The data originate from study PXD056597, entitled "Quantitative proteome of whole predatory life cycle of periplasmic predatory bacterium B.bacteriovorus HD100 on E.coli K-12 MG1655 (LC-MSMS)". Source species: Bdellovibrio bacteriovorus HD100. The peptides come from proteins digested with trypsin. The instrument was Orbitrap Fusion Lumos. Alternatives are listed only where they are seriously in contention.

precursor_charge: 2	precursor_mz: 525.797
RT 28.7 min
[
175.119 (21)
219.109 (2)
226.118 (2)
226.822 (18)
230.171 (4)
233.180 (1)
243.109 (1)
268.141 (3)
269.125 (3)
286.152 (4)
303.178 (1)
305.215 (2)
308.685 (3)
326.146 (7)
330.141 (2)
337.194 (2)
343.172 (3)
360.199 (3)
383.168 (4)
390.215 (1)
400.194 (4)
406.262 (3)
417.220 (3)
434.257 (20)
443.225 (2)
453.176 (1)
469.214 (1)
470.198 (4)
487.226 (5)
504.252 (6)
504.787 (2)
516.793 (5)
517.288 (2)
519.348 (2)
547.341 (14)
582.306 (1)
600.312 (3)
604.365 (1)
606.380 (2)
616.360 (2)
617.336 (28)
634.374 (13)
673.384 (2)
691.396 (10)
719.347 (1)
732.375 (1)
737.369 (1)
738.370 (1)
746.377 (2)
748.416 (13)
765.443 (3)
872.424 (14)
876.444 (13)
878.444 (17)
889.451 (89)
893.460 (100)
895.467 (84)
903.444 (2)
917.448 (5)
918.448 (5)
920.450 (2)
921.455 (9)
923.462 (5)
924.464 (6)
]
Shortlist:
* (tmtpro)-ELSGGQR (confidence 99%)
Calculated monoisotopic mass: 1049.5790 Da
Explained intensity: 29%
Bonds covered: 6 of 6
Order taken from the database: none
Fragment assignments:
175.119  y1
243.109  internal-GGQ
286.152  y2-NH3
303.178  y2
305.215  whole tag
330.141  internal-SGGQ
343.172  y3-NH3
360.199  y3
400.194  y4-NH3
406.262  a1
417.220  y4
434.257  b1
487.226  y5-NH3
504.252  y5
516.793  parent-H2O^2
517.288  parent-NH3^2
519.348  a2
547.341  b2
600.312  y6-NH3
606.380  a3
616.360  b3-H2O
617.336  y6
634.374  b3
673.384  b4-H2O
691.396  b4
748.416  b5